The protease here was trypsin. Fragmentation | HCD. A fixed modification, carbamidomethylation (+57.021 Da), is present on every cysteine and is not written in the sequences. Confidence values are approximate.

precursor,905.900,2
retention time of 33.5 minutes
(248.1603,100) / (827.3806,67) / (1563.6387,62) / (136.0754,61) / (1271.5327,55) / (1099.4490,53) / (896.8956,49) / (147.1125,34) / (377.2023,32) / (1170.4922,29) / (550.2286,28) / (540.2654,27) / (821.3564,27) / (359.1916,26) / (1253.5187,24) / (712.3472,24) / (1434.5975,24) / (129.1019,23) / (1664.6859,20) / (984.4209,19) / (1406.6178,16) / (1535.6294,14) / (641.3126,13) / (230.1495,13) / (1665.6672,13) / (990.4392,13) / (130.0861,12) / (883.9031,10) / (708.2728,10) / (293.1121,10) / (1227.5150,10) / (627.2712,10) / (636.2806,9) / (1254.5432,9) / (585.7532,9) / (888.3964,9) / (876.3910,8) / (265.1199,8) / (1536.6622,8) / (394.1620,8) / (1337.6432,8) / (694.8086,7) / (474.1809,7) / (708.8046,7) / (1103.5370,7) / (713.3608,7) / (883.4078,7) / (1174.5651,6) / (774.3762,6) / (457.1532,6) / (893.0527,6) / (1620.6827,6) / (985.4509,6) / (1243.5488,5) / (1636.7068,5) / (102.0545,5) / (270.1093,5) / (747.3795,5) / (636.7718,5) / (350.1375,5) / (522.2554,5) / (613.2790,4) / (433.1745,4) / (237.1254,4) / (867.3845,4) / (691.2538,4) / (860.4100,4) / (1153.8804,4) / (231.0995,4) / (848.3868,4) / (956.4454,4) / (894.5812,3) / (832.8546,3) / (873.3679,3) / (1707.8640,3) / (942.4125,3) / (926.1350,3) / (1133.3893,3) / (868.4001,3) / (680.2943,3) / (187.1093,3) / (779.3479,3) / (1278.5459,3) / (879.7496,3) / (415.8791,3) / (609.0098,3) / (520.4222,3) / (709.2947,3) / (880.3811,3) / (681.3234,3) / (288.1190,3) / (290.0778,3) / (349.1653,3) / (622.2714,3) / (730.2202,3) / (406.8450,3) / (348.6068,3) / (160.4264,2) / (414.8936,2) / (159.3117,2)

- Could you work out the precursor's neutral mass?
  By the relation M = (m/z − 1.00728) × 2, M is 1809.785 Da.

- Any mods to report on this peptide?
  Yes, record acetylation on the N-terminus.

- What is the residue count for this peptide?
  14 residues in total.

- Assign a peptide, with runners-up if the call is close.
  [Acetyl]-DCRYALYDATYETK
Confidence: very high
Other possibilities: none close

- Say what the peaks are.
  y1 at 147.11, y2 at 248.16, y3 at 377.20, y4 at 540.27, y5 at 641.31, y6 at 712.35, y7 at 827.38, y8 at 990.44, y9 at 1103.54, y10 at 1174.57, y11 at 1337.64, y12++ at 747.38, b3 at 474.18, b5 at 708.27, b6 at 821.36, b7 at 984.42, b8 at 1099.45, b8++ at 550.23, b9 at 1170.49, b9++ at 585.75, b10 at 1271.53, b10++ at 636.28, b11 at 1434.60, b12 at 1563.64, b13 at 1664.69, b13++ at 832.85, y1-H2O at 129.10, y1-NH3 at 130.09, y2-H2O at 230.15, y3-H2O at 359.19, y4-H2O at 522.26, y13-NH3 at 1636.71, b3-NH3 at 457.15, b5-NH3 at 691.25, b10-H2O at 1253.52, b10-H2O++ at 627.27, b11-H2O++ at 708.80, b11-NH3++ at 709.29, a2 at 290.08, precursor-H2O++ at 896.90, ET internal at 231.10, TY internal at 265.12, DAT-H2O internal at 270.11, DAT internal at 288.12, YE internal at 293.11, TYE internal at 394.16, imm. E at 102.05, imm. Y at 136.08

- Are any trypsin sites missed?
  missed=1; after R3.